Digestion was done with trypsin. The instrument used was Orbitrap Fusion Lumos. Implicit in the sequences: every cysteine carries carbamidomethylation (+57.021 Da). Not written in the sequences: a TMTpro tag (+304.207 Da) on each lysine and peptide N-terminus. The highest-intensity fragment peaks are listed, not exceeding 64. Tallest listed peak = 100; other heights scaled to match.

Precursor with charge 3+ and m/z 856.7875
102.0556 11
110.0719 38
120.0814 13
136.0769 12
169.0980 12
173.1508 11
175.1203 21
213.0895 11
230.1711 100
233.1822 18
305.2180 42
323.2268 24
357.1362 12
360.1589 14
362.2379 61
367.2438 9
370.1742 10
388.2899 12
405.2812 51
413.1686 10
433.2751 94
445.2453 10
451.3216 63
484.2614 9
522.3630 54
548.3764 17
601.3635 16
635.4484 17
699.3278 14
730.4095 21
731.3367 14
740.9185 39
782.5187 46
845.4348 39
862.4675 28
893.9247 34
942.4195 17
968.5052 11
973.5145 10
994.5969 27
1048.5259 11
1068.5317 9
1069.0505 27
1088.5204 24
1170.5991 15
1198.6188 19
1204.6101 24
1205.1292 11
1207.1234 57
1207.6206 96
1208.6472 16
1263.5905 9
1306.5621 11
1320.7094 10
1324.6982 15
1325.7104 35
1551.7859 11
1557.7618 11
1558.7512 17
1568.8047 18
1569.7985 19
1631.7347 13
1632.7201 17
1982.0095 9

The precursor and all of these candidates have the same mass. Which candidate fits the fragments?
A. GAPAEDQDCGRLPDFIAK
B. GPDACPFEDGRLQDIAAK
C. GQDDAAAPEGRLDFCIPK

A fits best.

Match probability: 0.99
Peak annotations:
- 451.32: y_1
- 522.36: y_2
- 635.45: y_3
- 782.52: y_4
- 994.60: y_6
- 740.92: y_10++
- 862.47: y_12++
- 1068.53: y_16++
- 362.24: b_1
- 433.28: b_2
- 601.36: b_4
- 730.41: b_5
- 845.43: b_6
- 1088.52: b_8
- 731.34: b_11++
- 893.92: b_14++
- 405.28: a_2
- 169.10: int. AP
- 213.09: int. PD
- 360.16: int. PDF
- 367.24: int. RLP
- 413.17: int. PAED
- 102.06: Imm-E
- 120.08: Imm-F
- 305.22: intact tag